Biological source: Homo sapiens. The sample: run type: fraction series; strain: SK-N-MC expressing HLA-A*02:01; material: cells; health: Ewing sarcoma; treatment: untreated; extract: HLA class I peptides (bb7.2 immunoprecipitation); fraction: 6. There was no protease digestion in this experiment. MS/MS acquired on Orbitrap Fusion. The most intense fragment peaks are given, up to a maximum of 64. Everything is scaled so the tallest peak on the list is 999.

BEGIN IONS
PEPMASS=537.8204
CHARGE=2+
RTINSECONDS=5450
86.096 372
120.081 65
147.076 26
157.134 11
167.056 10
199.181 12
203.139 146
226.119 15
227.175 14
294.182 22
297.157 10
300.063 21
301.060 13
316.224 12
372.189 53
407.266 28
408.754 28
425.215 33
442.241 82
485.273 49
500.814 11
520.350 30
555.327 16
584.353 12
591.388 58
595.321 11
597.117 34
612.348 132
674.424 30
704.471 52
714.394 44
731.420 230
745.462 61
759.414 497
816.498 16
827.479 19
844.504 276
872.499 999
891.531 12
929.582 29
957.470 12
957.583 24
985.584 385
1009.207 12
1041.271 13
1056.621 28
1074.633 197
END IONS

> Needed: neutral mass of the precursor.
The calculation (m/z − 1.00728) × 2 returns 1073.626 Da.

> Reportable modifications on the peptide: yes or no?
No.

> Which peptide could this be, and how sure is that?
RIGDIGFILA (0.99)

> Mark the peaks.
b8 (872.50) | b7 (759.41) | b9 (985.58) | Imm-L/I (86.10) | a8 (844.50) | a7 (731.42) | precursor (1074.63) | y2 (203.14) | b6 (612.35) | b4 (442.24) | Imm-F (120.08) | b4-17 (425.22) | a9 (957.58) | b5 (555.33) | int. IL (227.18) | y3 (316.22) | int. IL-28 (199.18) | a6 (584.35) | b6-17 (595.32)
Another precursor seems to contribute: ALPPVLLPGAAG (2+), giving y2 (147.08) | y5 (372.19) | y6 (485.27) | b6 (591.39) | b7 (704.47) | y10 (891.53) | b10 (929.58)